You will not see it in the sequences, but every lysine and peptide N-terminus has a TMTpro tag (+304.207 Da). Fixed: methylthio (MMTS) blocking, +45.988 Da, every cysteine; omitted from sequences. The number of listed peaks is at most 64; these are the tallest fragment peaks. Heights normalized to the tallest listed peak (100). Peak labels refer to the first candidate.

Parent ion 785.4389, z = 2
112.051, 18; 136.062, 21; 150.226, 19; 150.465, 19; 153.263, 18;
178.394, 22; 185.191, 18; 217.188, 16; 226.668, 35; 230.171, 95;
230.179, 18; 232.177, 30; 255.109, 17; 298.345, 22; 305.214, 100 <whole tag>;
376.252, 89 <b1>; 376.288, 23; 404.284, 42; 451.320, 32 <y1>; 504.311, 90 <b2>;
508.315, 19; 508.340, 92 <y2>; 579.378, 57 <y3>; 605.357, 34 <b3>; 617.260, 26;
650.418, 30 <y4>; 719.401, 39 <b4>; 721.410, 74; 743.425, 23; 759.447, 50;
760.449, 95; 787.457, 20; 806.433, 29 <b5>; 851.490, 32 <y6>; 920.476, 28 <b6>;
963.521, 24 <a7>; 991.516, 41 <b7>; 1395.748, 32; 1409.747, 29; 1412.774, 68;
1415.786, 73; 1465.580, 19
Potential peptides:
#1 AQTNSNAAGK (99%)
PTMs: only the fixed ones
Molecular formula: C53[13C]14H114N16[15N]4O22
Monoisotopic mass: 1568.8768 Da
Cleavages seen: 9 of 9
Protein: SERPINE1 mRNA-binding protein 1 (SERBP1, Q8NC51)
Location: 59-68
Protein's organism: Homo sapiens
Measured neutral mass: 1568.863 Da
Order not shown by the fragments: none

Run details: Biological source: Homo sapiens. Recorded for this sample: strain: LNCaP; material: nuclear lysate. The proteins had been digested by trypsin. Spectra were recorded on Orbitrap Exploris 480 using HCD fragmentation.